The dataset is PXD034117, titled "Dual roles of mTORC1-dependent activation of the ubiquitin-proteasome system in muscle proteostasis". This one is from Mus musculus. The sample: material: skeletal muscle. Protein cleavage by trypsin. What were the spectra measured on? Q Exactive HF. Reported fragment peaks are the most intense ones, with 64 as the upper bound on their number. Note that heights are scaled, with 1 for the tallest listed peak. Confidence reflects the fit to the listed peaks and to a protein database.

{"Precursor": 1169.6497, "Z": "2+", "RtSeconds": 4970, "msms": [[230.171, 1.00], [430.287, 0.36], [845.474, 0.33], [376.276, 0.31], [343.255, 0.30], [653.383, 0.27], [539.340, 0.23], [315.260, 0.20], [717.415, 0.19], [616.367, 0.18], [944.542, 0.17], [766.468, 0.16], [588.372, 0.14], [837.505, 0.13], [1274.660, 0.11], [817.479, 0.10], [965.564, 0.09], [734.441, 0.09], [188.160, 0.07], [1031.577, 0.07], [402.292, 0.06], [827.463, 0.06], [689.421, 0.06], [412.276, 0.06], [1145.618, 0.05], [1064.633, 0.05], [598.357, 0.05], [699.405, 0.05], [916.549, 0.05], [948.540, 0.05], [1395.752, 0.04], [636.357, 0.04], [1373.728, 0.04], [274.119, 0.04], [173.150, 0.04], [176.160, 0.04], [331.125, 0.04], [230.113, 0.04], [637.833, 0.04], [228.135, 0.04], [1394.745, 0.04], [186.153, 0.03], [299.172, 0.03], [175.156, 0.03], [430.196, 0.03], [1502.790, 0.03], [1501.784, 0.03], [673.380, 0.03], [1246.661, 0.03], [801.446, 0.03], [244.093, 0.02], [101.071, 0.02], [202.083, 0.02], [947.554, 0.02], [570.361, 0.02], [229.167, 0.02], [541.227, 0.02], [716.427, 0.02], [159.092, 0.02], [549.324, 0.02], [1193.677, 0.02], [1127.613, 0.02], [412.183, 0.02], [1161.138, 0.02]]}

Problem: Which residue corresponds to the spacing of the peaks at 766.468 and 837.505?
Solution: They sit 71.037 apart, and that matches alanine (A) (residue mass 71.037).

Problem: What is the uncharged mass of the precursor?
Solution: 2337.285 Da, i.e. (m/z − 1.00728) × 2.

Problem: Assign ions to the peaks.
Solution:
y1	376.276
y2	539.340
y3	653.383
y4	766.468
y5	837.505
y6	965.564
y7	1064.633
y8	1193.677
y10	1394.745
b1	343.255
b2	430.287
b3	616.367
b4	717.415
b5	845.474
b6	944.542
b7	1031.577
b8	1145.618
b9	1274.660
b10	1373.728
b11	1501.784
y3-NH3	636.357
y6-NH3	948.540
b2-H2O	412.276
b3-H2O	598.357
b4-H2O	699.405
b5-H2O	827.463
b8-H2O	1127.613
a1	315.260
a2	402.292
a3	588.372
a4	689.421
a5	817.479
a6	916.549
a9	1246.661
p-NH3²⁺	1161.138
int. SN	202.083
int. QV	228.135
int. TQ	230.113
int. NE	244.093
int. SW	274.119
int. VQA	299.172
int. SNE	331.125
int. VSNE	430.196
Imm-Q	101.071
Imm-W	159.092
cleaved tag	230.171
y10 iso1	1395.752
b11 iso1	1502.790

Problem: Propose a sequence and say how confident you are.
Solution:
1) [TMT6plex]-LSWTQVSNEVQALNYK[TMT6plex]: 99%

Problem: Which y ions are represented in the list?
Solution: y1, y2, y3, y4, y5, y6, y7, y8 and y10.

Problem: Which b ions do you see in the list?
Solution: b1, b2, b3, b4, b5, b6, b7, b8, b9, b10 and b11.

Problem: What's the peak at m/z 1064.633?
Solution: Ion y7 is the peak at m/z 1064.633: the last 7 residues (VQALNYK), charge 1+.

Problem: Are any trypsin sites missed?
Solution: Missed sites: 0.